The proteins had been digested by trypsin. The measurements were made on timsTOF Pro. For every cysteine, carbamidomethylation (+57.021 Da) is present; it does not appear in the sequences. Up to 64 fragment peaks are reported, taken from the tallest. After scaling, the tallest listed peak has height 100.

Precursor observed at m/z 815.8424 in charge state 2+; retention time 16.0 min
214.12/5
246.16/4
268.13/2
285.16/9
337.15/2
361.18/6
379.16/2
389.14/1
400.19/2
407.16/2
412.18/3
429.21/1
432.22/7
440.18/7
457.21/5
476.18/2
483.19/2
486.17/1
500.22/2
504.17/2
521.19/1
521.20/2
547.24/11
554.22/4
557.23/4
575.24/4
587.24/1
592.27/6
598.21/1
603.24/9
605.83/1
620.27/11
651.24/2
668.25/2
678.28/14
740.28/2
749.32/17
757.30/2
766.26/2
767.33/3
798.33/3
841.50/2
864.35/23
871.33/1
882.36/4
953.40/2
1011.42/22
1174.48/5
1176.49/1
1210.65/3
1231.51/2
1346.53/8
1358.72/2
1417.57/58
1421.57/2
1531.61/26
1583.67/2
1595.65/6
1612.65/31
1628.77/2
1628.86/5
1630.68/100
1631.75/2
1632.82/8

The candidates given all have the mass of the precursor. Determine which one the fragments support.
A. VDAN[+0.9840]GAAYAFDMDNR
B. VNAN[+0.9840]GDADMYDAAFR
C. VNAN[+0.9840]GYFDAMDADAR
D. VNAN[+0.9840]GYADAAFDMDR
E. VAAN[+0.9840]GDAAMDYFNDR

C, sequence VNAN[+0.9840]GYFDAMDADAR. Matching the b and y ions to the spectrum gives 2 for A, 9 for B, 21 for C, 11 for D and 1 for E.

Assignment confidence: 0.99
Explained peaks: y2 at 246.16, y3 at 361.18, y4 at 432.22, y5 at 547.24, y6 at 678.28, y7 at 749.32, y8 at 864.35, y9 at 1011.42, y10 at 1174.48, y11 at 1231.51, y12 at 1346.53, y13 at 1417.57, y14 at 1531.61, b2 at 214.12, b3 at 285.16, b4 at 400.19, b5 at 457.21, b6 at 620.27, b7 at 767.33, b8 at 882.36, b9 at 953.40, y14-H2O++ at 757.30, b3-NH3 at 268.13, b5-NH3 at 440.18, b6-NH3 at 603.24, a5 at 429.21, a6 at 592.27, prec at 1630.68, int. AN[+0.9840]GY at 407.16, int. N[+0.9840]GYF at 483.19